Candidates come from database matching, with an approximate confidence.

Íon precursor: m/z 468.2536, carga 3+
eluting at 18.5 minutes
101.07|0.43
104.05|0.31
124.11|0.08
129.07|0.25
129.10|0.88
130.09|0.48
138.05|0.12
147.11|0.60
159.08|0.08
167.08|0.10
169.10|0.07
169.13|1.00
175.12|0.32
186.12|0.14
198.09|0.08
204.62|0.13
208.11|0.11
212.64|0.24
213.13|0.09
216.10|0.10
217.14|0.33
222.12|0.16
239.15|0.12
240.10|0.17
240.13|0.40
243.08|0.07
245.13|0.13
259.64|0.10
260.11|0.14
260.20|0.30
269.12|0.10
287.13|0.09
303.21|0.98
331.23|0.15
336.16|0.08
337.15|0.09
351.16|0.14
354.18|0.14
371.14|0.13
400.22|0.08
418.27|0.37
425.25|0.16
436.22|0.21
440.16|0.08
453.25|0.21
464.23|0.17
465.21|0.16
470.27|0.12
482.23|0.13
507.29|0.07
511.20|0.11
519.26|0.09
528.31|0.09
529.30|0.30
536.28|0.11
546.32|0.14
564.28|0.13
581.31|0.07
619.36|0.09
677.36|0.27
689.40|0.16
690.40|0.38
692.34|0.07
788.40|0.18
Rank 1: QKNVQQMQSALK (99%)
Modifications: none
Elemental formula: C58H103N19O19S
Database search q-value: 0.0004
Organism: Priestia megaterium
Order not fixed by the main ion series: Q1-V4
Fragment ions: 101.07 [a1], 104.05 [imm. M], 129.10 [y1-H2O], 130.09 [y1-NH3], 147.11 [y1], 239.15 [b2-H2O], 240.13 [b2-NH3], 260.20 [y2], 269.12 [internal QSA-H2O], 287.13 [internal QSA], 331.23 [y3], 354.18 [b3-NH3], 400.22 [internal QSAL], 418.27 [y4], 453.25 [b4-NH3], 470.27 [b4], 528.31 [y5-H2O], 529.30 [y5-NH3], 546.32 [y5], 581.31 [b5-NH3], 677.36 [y6], 788.40 [y7-NH3]

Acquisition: The sample analysed here came from Priestia megaterium NBRC 15308 = ATCC 14581. Sample conditions: strain: NBRC 15308 (ATCC 14581). The digest was prepared with trypsin. MS instrument: Q Exactive.